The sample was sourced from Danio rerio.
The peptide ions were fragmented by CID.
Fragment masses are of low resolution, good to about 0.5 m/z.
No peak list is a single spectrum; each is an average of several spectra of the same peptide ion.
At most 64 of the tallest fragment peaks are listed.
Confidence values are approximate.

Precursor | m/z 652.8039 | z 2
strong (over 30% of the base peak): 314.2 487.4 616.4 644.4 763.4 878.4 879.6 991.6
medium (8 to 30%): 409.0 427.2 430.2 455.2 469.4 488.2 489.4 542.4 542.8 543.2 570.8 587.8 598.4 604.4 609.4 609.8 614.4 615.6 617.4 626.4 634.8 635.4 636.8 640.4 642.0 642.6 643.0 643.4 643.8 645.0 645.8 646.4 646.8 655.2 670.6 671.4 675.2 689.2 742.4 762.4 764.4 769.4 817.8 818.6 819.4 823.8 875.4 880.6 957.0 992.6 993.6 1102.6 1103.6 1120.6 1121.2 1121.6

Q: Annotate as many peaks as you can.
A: 430.2 is y4+; 487.4 is y5+ +G; 616.4 is y6+ +E; 763.4 is y7+ +F; 878.4 is y8+ +D; 991.6 is y9+ +L; 1120.6 is y10+ +E; 609.4 is y11++ +P; 314.2 is b3+ +SPE; 427.2 is b4+ +L; 542.4 is b5+ +D; 818.6 is b7+ +FE; 875.4 is b8+ +G; 598.4 is y6-H2O+; 1102.6 is y10-H2O+; 671.4 is b6-H2O+; 643.8 is precursor-H2O++; 488.2 is y5+ isotope; 617.4 is y6+ isotope; 764.4 is y7+ isotope; 819.4 is b7+ isotope; 879.6 is y8+ isotope; 992.6 is y9+ isotope; 1103.6 is y10-H2O+ isotope

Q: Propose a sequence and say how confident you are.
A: SPELDFEGPEGK [0.99]